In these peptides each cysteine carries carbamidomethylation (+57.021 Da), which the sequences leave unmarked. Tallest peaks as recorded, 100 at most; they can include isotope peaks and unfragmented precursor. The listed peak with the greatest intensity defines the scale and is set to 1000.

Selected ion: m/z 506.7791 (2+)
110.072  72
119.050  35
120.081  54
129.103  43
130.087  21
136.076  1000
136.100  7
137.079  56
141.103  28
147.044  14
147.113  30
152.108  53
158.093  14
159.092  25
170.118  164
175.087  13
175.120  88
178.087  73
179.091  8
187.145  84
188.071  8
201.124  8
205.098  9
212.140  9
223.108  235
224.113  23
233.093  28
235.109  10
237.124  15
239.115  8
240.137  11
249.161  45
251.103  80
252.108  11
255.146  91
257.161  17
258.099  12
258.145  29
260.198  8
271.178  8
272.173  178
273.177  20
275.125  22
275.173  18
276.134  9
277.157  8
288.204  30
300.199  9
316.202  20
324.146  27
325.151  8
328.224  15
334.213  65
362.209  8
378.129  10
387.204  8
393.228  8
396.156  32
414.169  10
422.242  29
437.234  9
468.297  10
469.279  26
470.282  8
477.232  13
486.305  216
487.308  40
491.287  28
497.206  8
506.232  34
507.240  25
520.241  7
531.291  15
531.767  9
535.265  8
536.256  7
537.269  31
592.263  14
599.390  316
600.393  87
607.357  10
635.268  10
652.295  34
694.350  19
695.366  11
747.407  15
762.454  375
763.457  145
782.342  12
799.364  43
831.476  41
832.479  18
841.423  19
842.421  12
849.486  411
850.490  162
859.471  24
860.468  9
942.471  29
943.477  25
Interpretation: YSYLK[hydroxyisobutyryl]PR
Posterior probability: 0.90
Other candidates: none close
PTMs: hydroxyisobutyrylation on K5
Formula: C48H73N11O13
Calculated mass: 1011.5389 Da
Precursor error: +4.7 ppm
Bonds covered: 6 of 6
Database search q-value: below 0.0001
Precursor neutral mass: 1011.544 Da
Stretches of unproven order: none
Explained peaks: 136.08 = imm(Y), 137.08 = imm(Y) M+1, 158.09 = y1-NH3, 175.12 = y1, 223.11 = a2, 224.11 = a2 M+1, 233.09 = b2-H2O, 249.16 = int. YL-CO, 251.10 = b2, 252.11 = b2 M+1, 255.15 = y2-NH3, 272.17 = y2, 273.18 = y2 M+1, 277.16 = int. YL, 300.20 = y4++, 328.22 = int. LK[hydroxyisobutyryl], 396.16 = b3-H2O, 414.17 = b3, 468.30 = y3-H2O, 469.28 = y3-NH3, 470.28 = y3-NH3 M+1, 486.31 = y3, 487.31 = y3 M+1, 491.29 = int. YLK[hydroxyisobutyryl], 599.39 = y4, 600.39 = y4 M+1, 762.45 = y5, 763.46 = y5 M+1, 831.48 = y6-H2O, 832.48 = y6-H2O M+1, 849.49 = y6, 850.49 = y6 M+1

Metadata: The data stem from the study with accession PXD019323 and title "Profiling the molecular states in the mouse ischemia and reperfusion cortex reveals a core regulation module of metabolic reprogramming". The sample was taken from Mus musculus. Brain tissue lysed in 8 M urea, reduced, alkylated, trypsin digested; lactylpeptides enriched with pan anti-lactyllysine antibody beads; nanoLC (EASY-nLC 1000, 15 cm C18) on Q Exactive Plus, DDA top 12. The proteins underwent trypsin digestion. Instrument used: Q Exactive Plus. Fragmentation used: HCD.